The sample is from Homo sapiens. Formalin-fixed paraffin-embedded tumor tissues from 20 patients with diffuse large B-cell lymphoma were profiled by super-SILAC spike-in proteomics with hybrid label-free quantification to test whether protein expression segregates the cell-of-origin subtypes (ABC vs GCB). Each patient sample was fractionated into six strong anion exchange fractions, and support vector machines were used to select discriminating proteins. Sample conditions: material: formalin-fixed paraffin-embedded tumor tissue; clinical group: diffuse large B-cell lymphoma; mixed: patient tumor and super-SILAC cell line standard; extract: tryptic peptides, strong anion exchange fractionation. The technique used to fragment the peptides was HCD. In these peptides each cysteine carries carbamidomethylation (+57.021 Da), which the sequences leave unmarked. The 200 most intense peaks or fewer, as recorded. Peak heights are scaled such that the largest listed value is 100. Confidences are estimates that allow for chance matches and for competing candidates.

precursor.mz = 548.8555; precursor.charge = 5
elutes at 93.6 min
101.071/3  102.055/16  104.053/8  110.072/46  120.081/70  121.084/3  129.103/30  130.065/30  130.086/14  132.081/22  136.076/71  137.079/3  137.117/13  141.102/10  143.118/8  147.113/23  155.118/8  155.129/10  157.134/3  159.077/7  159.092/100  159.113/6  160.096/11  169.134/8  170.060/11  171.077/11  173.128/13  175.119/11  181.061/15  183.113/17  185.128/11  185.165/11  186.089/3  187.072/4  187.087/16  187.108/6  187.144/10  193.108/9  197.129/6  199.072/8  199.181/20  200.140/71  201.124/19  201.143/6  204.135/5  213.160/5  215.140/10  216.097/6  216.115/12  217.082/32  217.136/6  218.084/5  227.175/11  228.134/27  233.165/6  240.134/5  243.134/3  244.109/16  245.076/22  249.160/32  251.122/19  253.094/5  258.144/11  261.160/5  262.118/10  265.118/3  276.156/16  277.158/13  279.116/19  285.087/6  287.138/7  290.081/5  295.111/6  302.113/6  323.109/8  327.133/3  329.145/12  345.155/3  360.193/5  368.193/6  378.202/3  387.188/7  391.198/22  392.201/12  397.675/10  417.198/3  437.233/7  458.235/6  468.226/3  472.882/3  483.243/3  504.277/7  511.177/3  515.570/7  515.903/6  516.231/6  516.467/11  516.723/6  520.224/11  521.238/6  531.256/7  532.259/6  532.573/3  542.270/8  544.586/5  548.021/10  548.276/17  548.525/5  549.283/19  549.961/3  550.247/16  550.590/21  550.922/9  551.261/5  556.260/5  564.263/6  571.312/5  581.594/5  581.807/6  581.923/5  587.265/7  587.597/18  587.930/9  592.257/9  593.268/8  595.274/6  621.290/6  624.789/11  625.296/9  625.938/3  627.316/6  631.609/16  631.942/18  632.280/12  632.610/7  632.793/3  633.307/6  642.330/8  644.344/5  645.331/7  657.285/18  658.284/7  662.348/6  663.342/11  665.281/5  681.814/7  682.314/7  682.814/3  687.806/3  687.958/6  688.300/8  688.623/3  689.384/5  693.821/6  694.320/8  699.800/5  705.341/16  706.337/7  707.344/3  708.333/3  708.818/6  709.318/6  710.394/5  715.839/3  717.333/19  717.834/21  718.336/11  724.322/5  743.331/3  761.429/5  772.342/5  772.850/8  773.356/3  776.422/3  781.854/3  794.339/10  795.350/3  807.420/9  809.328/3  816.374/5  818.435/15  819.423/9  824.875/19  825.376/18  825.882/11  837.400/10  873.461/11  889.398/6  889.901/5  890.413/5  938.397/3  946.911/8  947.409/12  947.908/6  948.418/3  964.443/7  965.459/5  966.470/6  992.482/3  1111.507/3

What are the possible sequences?
NIYLTGWDESQANHFAVHHDEEK
Posterior probability: 0.99

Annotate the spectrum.
m/z 101.071: Imm-Q
m/z 102.055: Imm-E
m/z 110.072: Imm-H
m/z 120.081: Imm-F
m/z 121.084: Imm-F M+1
m/z 129.103: y1-H2O
m/z 130.086: y1-NH3
m/z 136.076: Imm-Y
m/z 137.079: Imm-Y M+1
m/z 147.113: y1
m/z 159.077: int. TG
m/z 159.092: Imm-W
m/z 160.096: Imm-W M+1
m/z 186.089: int. AN
m/z 187.144: int. LT-CO
m/z 197.129: int. LT-H2O
m/z 199.072: int. ES-H2O
m/z 200.140: a2
m/z 201.143: a2 M+1
m/z 215.140: int. LT
m/z 216.097: int. SQ
m/z 217.082: int. ES
m/z 218.084: int. ES M+1
m/z 228.134: b2
m/z 244.109: int. GW
m/z 245.076: int. DE
m/z 253.094: int. HD
m/z 258.144: y2-H2O
m/z 276.156: y2
m/z 302.113: int. WD
m/z 329.145: y5++
m/z 345.155: int. TGW
m/z 360.193: int. YLT-H2O
m/z 378.202: int. YLT
m/z 387.188: y3-H2O
m/z 391.198: b3
m/z 392.201: b3 M+1
m/z 397.675: y6++
m/z 504.277: b4
m/z 511.177: int. HDEE
m/z 520.224: y4
m/z 521.238: y13+++
m/z 556.260: y9++
m/z 593.268: y15+++
m/z 624.789: y10++
m/z 625.296: y10++ M+1
m/z 631.609: y16+++
m/z 631.942: y16+++ M+1
m/z 632.280: y16+++ M+2
m/z 632.610: y16+++ M+3
m/z 644.344: b6-H2O
m/z 645.331: b6-NH3
m/z 657.285: y5
m/z 658.284: y5 M+1
m/z 662.348: b6
m/z 681.814: y11++
m/z 682.314: y11++ M+1
m/z 682.814: y11++ M+2
m/z 708.333: y12-H2O++
m/z 708.818: y12-NH3++
m/z 709.318: y12-NH3++ M+1
m/z 717.333: y12++
m/z 717.834: y12++ M+1
m/z 718.336: y12++ M+2
m/z 772.850: y13-NH3++
m/z 773.356: y13-NH3++ M+1
m/z 794.339: y6
m/z 824.875: y14++
m/z 825.376: y14++ M+1
m/z 825.882: y14++ M+2
m/z 889.398: y15++
m/z 889.901: y15++ M+1
m/z 938.397: y16-NH3++
m/z 946.911: y16++
m/z 947.409: y8-NH3
m/z 948.418: y8-NH3 M+1
m/z 964.443: y8
m/z 1111.507: y9

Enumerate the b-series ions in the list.
b2, b3, b4 and b6.

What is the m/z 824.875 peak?
m/z 824.875 corresponds to y14++, i.e. the last 14 residues (SQANHFAVHHDEEK), charge 2+.

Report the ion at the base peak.
The signal at m/z 159.092 is annotated Imm-W: the immonium ion of tryptophan.

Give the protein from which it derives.
NADPH oxidase 2 (CYBB, P04839), residues 477 to 499.